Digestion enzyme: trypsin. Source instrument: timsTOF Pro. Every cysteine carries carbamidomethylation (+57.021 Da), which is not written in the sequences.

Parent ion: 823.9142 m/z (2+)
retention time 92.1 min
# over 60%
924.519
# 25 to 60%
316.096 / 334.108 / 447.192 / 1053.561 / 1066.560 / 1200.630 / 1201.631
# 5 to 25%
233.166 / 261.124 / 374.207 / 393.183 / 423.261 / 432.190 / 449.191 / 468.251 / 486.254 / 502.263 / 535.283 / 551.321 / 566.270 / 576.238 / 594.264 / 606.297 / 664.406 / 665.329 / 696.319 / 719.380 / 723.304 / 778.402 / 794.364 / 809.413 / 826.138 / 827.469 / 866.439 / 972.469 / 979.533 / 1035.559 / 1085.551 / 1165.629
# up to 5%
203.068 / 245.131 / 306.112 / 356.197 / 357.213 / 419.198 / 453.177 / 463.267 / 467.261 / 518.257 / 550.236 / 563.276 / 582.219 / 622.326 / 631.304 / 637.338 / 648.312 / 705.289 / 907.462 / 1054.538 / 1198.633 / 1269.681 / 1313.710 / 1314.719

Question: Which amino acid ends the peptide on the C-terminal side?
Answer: Lysine, K.

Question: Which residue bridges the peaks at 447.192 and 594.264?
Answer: The separation is 147.072, consistent with phenylalanine (F) at residue mass 147.068.

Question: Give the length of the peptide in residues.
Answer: 13 residues in total.

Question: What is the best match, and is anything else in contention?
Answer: DSMLFEPYLQYLK (99%)

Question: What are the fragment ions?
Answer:
- 203.068: b2
- 245.131: ML internal
- 261.124: PY internal
- 306.112: a3
- 316.096: b3-H2O
- 334.108: b3
- 374.207: PYL internal
- 419.198: a4
- 423.261: y3
- 447.192: b4
- 551.321: y4
- 566.270: a5
- 594.264: b5
- 664.406: y5
- 665.329: PYLQY internal
- 705.289: b6-H2O
- 723.304: b6
- 827.469: y6
- 924.519: y7
- 1035.559: y8-H2O
- 1053.561: y8
- 1200.630: y9
- 1201.631: y9 13C
- 1313.710: y10
- 1314.719: y10 13C